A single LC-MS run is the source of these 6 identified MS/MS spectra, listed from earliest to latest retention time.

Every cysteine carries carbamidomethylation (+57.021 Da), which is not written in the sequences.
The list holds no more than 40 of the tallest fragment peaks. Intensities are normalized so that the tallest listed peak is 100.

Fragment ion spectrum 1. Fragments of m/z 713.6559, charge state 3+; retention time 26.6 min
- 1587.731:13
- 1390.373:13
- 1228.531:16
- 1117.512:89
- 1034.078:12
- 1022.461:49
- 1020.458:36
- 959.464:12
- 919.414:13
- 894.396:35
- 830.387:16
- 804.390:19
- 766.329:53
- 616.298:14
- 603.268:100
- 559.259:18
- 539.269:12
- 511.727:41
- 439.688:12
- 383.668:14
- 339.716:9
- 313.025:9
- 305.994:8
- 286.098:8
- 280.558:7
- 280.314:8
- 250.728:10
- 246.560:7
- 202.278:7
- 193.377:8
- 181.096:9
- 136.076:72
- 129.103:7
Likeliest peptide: RM[Oxidation]NGQYQQPTDSLNNDNK [90%]
Mods: oxidation on M2 | Taxon: Homo sapiens | Measured neutral mass: 2137.946 Da
Annotation:
129.103 → y1-H2O
136.076 → imm(Y)
383.668 → b6 2+
511.727 → b8 2+
539.269 → b5-CH4SO
559.259 → y10 2+
603.268 → b5
766.329 → b6
804.390 → y7
830.387 → b7-CH4SO
894.396 → b7
919.414 → y8
1020.458 → y9
1117.512 → y10

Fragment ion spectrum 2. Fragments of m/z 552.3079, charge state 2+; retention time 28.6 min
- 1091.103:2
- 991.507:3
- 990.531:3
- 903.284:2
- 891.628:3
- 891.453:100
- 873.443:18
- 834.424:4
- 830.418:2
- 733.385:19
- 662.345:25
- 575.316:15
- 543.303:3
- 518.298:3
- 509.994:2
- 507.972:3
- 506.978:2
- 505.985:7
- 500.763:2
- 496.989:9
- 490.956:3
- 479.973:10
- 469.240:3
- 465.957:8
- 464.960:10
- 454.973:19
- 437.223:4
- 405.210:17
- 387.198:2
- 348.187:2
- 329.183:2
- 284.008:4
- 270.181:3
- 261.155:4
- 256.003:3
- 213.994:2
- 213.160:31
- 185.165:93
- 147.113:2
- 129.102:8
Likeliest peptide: LVGTASGLGSNK [99%]
Mods: none | Taxon: Homo sapiens | Measured neutral mass: 1102.601 Da
Annotation:
129.102 → y1-H2O
147.113 → y1
185.165 → a2
213.160 → b2
261.155 → y2
270.181 → b3
329.183 → VGTA internal
348.187 → y3
387.198 → y4-H2O
405.210 → y4
437.223 → y10-H2O 2+
518.298 → y5
543.303 → parent-H2O 2+
575.316 → y6
662.345 → y7
733.385 → y8
834.424 → y9
873.443 → y10-H2O
891.453 → y10
990.531 → y11

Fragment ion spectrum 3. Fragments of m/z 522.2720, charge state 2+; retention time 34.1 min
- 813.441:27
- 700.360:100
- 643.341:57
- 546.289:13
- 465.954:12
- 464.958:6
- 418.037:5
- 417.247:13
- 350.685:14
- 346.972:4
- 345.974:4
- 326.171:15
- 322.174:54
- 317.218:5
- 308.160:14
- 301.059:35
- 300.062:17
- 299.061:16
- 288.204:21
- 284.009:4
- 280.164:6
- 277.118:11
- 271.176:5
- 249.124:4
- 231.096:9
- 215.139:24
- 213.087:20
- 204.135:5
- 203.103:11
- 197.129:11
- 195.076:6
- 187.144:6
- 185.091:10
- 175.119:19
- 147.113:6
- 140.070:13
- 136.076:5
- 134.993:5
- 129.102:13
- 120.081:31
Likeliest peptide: ETLGPEELR [99%]
Mods: none | Taxon: Homo sapiens | Measured neutral mass: 1042.529 Da
Annotation:
175.119 → y1
187.144 → TL-CO internal
197.129 → TL-H2O internal
203.103 → a2
213.087 → b2-H2O
215.139 → TL internal
231.096 → b2
271.176 → y2-NH3
288.204 → y2
322.174 → y5 2+
326.171 → b3-H2O
350.685 → y6 2+
417.247 → y3
546.289 → y4
643.341 → y5
700.360 → y6
813.441 → y7

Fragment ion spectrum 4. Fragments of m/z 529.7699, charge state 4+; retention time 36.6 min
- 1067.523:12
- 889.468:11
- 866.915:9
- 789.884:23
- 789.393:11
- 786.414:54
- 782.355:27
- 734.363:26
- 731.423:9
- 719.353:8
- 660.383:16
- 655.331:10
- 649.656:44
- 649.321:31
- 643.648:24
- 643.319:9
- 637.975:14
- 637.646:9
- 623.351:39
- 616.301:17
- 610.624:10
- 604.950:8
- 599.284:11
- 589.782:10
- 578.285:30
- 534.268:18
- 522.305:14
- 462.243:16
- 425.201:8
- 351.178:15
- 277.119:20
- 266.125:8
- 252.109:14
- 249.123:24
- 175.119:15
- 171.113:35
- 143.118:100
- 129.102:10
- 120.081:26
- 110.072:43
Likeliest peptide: AVVNHQGTLESGHYTSFIR [99%]
Mods: none | Measured neutral mass: 2115.050 Da
Annotation:
110.072 → imm(H)
120.081 → imm(F)
143.118 → a2
171.113 → b2
175.119 → y1
252.109 → NH internal
266.125 → HQ internal
351.178 → VNH internal
462.243 → y7 2+
522.305 → y4
534.268 → y9 2+
578.285 → y15 3+
589.782 → y10-H2O 2+
616.301 → y16 3+
623.351 → y5
649.321 → y17 3+
649.656 → y17 3+ isotope
655.331 → y11 2+
734.363 → y13 2+
786.414 → y6
789.393 → b8-H2O
789.884 → y14-NH3 2+
866.915 → y15 2+
1067.523 → y9

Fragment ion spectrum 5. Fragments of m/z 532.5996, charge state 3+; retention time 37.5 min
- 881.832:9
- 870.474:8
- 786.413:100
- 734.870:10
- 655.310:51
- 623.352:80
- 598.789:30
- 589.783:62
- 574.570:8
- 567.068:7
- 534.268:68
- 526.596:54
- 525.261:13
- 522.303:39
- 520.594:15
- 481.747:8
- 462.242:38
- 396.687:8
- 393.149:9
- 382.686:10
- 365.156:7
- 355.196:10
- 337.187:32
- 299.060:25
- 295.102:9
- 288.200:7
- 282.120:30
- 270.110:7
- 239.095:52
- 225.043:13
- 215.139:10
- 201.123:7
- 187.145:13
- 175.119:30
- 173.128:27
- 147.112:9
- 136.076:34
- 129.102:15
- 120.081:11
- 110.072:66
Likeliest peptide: QGTLESGHYTSFIR [99%]
Mods: none | Measured neutral mass: 1594.777 Da
Annotation:
110.072 → imm(H)
120.081 → imm(F)
136.076 → imm(Y)
175.119 → y1
187.145 → TL-CO internal
215.139 → TL internal
270.110 → b3-NH3
282.120 → SGH internal
288.200 → y2
396.687 → b8-H2O 2+
462.242 → y7 2+
481.747 → y8-H2O 2+
522.303 → y4
525.261 → y9-H2O 2+
526.596 → parent-H2O 3+
534.268 → y9 2+
589.783 → y10-H2O 2+
598.789 → y10 2+
623.352 → y5
655.310 → b7-H2O
786.413 → y6

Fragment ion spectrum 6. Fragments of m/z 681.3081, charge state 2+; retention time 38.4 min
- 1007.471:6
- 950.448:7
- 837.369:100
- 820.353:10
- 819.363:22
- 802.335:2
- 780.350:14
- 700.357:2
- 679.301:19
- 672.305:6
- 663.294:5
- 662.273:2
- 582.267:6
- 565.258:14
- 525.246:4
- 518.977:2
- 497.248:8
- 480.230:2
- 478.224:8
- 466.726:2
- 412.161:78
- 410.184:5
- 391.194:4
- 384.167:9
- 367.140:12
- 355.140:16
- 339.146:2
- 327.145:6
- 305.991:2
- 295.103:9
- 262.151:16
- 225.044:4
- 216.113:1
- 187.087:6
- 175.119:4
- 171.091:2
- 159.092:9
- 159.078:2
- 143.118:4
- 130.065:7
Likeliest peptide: [Gln->pyro-Glu]-QGWGLGTNSSESR [99%]
Mods: cyclisation to pyroglutamate on the N-terminus | Taxon: Homo sapiens | Measured neutral mass: 1360.602 Da
Annotation:
159.078 → GT internal
159.092 → imm(W)
175.119 → y1
262.151 → y2
327.145 → a3
355.140 → b3
384.167 → a4
391.194 → y3
410.184 → y8-H2O 2+
412.161 → b4
466.726 → y9-H2O 2+
478.224 → y4
497.248 → a5
525.246 → b5
565.258 → y5
582.267 → b6
662.273 → y6-NH3
672.305 → parent-H2O 2+
679.301 → y6
780.350 → y7
819.363 → y8-H2O
837.369 → y8
950.448 → y9
1007.471 → y10

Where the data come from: Species sampled: Homo sapiens. Fragmentation | HCD.